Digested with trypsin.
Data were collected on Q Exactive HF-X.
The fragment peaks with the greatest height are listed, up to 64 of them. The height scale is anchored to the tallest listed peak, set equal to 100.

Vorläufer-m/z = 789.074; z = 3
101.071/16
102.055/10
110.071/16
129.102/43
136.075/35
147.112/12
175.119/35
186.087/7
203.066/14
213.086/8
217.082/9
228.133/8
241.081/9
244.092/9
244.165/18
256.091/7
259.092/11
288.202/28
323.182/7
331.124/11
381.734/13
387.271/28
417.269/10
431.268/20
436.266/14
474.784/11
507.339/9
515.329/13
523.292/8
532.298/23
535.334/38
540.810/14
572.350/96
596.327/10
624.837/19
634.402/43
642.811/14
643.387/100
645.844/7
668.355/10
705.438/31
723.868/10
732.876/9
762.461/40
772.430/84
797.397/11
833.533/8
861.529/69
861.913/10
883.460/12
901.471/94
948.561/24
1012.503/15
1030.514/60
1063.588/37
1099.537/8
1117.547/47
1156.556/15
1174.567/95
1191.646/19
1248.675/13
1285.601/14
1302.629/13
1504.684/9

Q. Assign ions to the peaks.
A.
imm Q: 101.071
imm E: 102.055
imm H: 110.071
y(1): 175.119
internal QG: 186.087
internal SD: 203.066
internal SE: 217.082
internal QV: 228.133
internal EE-H2O: 241.081
internal DQ: 244.092
internal EE: 259.092
y(2): 288.202
b(3): 323.182
internal SDQ: 331.124
b(8)^2: 381.734
y(3): 387.271
b(9)^2: 431.268
b(4): 436.266
b(10)^2: 474.784
a(5): 507.339
y(4): 515.329
b(11)-H2O^2: 523.292
b(11)^2: 532.298
b(5): 535.334
y(5): 572.350
b(12)^2: 596.327
b(13)^2: 624.837
b(6): 634.402
y(12)-H2O^2: 642.811
y(6): 643.387
b(14)^2: 668.355
b(7): 705.438
b(15)-H2O^2: 723.868
b(15)^2: 732.876
b(8): 762.461
y(7): 772.430
b(16)^2: 797.397
a(9): 833.533
b(9): 861.529
b(17)^2: 861.913
y(8)-H2O: 883.460
y(8): 901.471
b(10): 948.561
y(9)-H2O: 1012.503
y(9): 1030.514
b(11): 1063.588
y(10)-H2O: 1099.537
y(10): 1117.547
y(11)-H2O: 1156.556
y(11): 1174.567
b(12): 1191.646
b(13): 1248.675
y(12)-NH3: 1285.601
y(12): 1302.629
y(14): 1504.684

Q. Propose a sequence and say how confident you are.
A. KGHLVVAGVSDQGSEEEAGQVLR [99%]